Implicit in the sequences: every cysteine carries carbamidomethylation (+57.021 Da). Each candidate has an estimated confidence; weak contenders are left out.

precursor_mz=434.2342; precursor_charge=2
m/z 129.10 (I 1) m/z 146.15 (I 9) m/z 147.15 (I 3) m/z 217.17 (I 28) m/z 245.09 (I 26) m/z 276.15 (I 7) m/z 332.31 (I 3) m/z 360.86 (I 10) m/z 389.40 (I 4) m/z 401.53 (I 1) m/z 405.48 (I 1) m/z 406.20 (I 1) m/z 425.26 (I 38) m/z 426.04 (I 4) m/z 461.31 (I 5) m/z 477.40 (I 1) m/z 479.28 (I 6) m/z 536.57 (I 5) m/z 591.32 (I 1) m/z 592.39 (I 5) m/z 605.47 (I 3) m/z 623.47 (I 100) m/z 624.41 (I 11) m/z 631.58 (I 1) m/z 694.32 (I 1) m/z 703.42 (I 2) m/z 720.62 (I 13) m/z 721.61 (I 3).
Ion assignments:
217.17	a2
245.09	b2
276.15	y2
332.31	b3
389.40	y3
425.26	precursor-H2O^2+
461.31	b4-H2O
479.28	b4
536.57	y4
592.39	b5
605.47	y5-H2O
623.47	y5
624.41	y5 13C
Candidate peptides: {"PFSFLEK": "80%"}

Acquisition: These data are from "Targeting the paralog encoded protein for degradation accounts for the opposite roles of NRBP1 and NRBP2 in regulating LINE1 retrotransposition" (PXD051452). Sampled organism(s): Homo sapiens. The peptides come from proteins digested with trypsin. Low-resolution MS/MS; allow 0.5 m/z on fragment masses.